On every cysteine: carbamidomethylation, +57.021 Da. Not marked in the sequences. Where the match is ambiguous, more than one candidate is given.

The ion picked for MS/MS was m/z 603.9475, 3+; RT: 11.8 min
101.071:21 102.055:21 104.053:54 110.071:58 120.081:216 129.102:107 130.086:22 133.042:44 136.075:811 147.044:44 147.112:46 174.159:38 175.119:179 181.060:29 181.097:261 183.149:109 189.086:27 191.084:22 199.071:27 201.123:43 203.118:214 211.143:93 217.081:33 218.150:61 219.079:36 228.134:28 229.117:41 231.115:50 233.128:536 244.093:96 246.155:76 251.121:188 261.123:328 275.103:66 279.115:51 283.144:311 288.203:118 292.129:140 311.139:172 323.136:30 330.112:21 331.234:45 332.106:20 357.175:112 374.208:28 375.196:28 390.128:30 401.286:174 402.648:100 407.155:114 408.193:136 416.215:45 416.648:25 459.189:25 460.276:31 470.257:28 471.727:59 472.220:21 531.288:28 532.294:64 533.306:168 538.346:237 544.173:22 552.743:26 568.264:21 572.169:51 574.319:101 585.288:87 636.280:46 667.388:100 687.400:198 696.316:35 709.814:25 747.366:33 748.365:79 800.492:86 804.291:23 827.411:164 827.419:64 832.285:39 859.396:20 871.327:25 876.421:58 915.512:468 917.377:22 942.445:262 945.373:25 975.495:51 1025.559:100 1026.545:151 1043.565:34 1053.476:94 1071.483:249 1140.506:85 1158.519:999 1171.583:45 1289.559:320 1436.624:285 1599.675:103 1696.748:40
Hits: {"IPYFMSEDCEHLIR": 0.99}
PTMs: only the fixed ones
Error: -1.1 ppm
Matched intensity: 60%
Precursor neutral mass: 1808.821 Da
Fragment matches:
ion	m/z
y1	175.119
y2	288.203
y3	401.286
y4	538.346
y5	667.388
y6	827.419
y7	942.445
y7^2	471.727
y8	1071.483
y9	1158.519
y10	1289.559
y11	1436.624
y13	1696.748
b2	211.143
b3	374.208
y8-H2O	1053.476
y9-H2O	1140.506
y10-H2O^2	636.280
y11-H2O^2	709.814
a2	183.149
int(SE-CO)	189.086
int(MS-CO)	191.084
int(SE-H2O)	199.071
int(SE)	217.081
int(MS)	219.079
int(PY-CO)	233.128
int(FM-CO)	251.121
int(PY)	261.123
int(FM)	279.115
int(YF-CO)	283.144
int(YF)	311.139
int(SED)	332.106
int(PYF)	408.193
Imm-E	102.055
Imm-M	104.053
Imm-H	110.071
Imm-F	120.081
Imm-C(cam)	133.042
Imm-Y	136.075

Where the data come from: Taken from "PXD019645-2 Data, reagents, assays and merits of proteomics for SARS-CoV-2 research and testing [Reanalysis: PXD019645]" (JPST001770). The protease used was trypsin. Spectra from Orbitrap Fusion Lumos.